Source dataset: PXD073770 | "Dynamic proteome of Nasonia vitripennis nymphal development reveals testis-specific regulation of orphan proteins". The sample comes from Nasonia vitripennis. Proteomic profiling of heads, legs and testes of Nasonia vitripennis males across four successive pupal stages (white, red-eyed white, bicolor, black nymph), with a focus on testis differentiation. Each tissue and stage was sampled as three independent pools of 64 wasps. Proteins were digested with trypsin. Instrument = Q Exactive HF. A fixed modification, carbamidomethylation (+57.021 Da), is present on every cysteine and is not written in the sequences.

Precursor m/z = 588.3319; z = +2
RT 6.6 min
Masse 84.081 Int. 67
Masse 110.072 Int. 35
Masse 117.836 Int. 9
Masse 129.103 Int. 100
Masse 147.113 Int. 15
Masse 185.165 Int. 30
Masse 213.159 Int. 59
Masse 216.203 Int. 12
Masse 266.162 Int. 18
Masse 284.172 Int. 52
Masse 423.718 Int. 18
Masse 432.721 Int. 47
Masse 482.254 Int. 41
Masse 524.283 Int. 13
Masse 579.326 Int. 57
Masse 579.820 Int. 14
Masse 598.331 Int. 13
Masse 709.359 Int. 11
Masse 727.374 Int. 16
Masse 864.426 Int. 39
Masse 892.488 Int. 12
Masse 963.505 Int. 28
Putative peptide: LVVHEAKDHK
P(correct): 0.99
Modifications: none; Molecular formula: C52H86N16O15; Error: +2.9 ppm; Intensity explained: 95%; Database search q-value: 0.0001; Order not shown by the fragments: L1-V2, A6-D8
Ions assigned: y1 (147.113), y2 (284.172), y5 (598.331), y6 (727.374), y7 (864.426), y7++ (432.721), y8 (963.505), y8++ (482.254), b2 (213.159), b8 (892.488), y1-H2O (129.103), y2-H2O (266.162), y6-H2O (709.359), y7-H2O++ (423.718), a2 (185.165), p-H2O++ (579.326), p-NH3++ (579.820), immonium K-NH3 (84.081), immonium H (110.072)